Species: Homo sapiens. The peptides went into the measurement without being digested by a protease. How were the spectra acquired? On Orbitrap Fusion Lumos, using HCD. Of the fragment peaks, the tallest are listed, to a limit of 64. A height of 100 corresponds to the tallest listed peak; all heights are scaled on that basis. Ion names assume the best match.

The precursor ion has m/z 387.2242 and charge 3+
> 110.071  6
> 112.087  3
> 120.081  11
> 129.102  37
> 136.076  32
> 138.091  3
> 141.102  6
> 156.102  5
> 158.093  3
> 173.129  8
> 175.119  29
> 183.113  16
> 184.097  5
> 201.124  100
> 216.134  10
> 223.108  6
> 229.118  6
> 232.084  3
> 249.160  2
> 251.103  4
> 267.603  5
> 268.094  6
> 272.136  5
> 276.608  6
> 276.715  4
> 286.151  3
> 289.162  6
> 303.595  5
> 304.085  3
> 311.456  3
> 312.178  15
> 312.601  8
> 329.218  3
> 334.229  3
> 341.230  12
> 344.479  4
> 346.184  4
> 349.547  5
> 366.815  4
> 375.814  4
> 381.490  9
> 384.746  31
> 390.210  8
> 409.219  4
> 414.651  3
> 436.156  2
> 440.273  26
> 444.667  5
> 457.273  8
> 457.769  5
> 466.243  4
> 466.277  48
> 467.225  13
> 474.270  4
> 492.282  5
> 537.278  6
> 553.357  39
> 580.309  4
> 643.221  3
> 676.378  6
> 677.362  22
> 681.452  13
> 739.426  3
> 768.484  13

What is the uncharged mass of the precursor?
1158.651 Da, where the mass equals 3 times (m/z − 1.00728).

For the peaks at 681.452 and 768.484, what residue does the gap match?
They sit 87.032 apart, and that matches serine (S) (residue mass 87.032).

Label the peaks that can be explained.
175.119 y(1) +R; 312.178 y(2) +H; 440.273 y(3) +K; 553.357 y(4) +L; 681.452 y(5) +K; 341.230 y(5)^2+; 768.484 y(6) +S; 384.746 y(6)^2+; 466.277 y(7)^2+ +Y; 229.118 b(2) +DL; 158.093 y(1)-NH3; 457.273 y(7)-H2O^2+; 457.769 y(7)-NH3^2+; 201.124 a(2); 216.134 int(SK); 223.108 int(YS-CO); 251.103 int(YS); 329.218 int(SKL); 492.282 int(LYSK); 110.071 immonium H; 112.087 immonium R-NH3; 136.076 immonium Y

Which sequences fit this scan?
* DLYSKLKHR (99%)